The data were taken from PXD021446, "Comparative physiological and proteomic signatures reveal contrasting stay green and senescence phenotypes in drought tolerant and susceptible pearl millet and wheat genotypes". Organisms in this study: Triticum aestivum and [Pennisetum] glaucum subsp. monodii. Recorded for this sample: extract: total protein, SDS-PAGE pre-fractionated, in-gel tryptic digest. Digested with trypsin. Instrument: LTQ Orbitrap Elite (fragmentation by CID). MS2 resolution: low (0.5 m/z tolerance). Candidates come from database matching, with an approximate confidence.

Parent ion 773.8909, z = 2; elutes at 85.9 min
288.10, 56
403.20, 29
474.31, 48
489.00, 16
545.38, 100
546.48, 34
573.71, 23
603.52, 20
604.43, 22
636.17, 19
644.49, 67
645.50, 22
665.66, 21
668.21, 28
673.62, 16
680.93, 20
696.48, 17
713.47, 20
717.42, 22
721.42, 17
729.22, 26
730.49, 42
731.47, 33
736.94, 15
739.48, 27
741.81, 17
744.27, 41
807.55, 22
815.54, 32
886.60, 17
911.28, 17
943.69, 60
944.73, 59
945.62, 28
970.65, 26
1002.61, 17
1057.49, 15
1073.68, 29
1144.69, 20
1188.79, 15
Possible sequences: {"SSAEDLEK(+43.01)VAADLR": 0.90}
Modifications: carbamylation on K8 | Monoisotopic mass: 1545.7635 Da | Error: +2.4 ppm | Bonds covered: 9 of 13 | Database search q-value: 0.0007 | Neutral mass: 1545.767 Da
Explained peaks:
y2 288.10
y3 403.20
y4 474.31
y5 545.38
y5 isotope 546.48
b6 603.52
y6 644.49
y6 isotope 645.50
y13^2 730.49
y7 815.54
b9 1002.61
y9 1057.49
b10 1073.68
b11 1144.69